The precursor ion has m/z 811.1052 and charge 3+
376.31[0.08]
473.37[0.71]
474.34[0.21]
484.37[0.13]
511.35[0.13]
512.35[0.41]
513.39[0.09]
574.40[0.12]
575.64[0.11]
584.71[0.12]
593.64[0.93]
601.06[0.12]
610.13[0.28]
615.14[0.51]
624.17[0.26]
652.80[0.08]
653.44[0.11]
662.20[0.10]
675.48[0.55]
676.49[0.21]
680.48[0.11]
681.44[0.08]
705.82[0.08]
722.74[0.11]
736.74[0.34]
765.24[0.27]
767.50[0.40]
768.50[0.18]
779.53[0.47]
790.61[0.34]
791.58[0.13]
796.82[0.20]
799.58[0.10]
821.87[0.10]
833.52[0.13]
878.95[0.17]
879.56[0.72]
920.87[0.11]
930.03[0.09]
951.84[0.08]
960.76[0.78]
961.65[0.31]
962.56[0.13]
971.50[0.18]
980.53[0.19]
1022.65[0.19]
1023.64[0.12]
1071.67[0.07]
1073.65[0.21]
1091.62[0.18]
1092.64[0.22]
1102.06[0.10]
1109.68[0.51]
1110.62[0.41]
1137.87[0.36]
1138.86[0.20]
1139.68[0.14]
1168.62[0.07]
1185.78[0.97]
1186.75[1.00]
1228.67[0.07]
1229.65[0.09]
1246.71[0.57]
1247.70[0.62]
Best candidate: [TMT6plex]-GPGAPASPSASHPQGLDTTPK[TMT6plex]
Certainty: 0.99
PTMs: a TMT 6/10/11-plex tag on the N-terminus and a TMT 6/10/11-plex tag on K21
Elemental formula: C100[13C]8H173N27[15N]2O34
Precursor mass error: +1.2 ppm
Explained intensity: 57%
Protein: Rho GTPase-activating protein 4 (ARHGAP4, P98171)
Neutral mass: 2430.294 Da
Stretches of unproven order: G1-A4, P5-A6, P8-A10, P13-Q14
Fragment matches:
- 376.31: y1
- 473.37: y2
- 474.34: y2 13C
- 484.37: a4
- 512.35: b4
- 513.39: b4 13C
- 574.40: y3
- 593.64: y9++
- 624.17: b12++
- 662.20: y10++
- 675.48: y4
- 676.49: y4 13C
- 680.48: b6
- 736.74: b14++
- 765.24: b15++
- 767.50: b7
- 768.50: b7 13C
- 790.61: y5
- 791.58: y5 13C
- 878.95: b17++
- 951.84: y17-H2O++
- 960.76: y17++ or y7
- 1022.65: b10
- 1023.64: b10 13C
- 1071.67: y8-NH3
- 1091.62: b11-H2O
- 1109.68: b11
- 1110.62: b11 13C
- 1168.62: y9-NH3
- 1185.78: y9
- 1228.67: b12-H2O
- 1246.71: b12

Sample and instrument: Species: Homo sapiens. Sample details: run type: fraction series; strain: Jurkat; material: cells; health: T-cell acute lymphoblastic leukemia cell line; time: 4 hours; tmt channels: vehicle (DMSO) x3, ALV1 1 µM, ALV2 1 µM; fraction: 16. Digestion was done with trypsin. The measurements used Orbitrap Fusion Lumos as the mass spectrometer and CID for fragmentation. Low-resolution MS/MS; allow 0.5 m/z on fragment masses.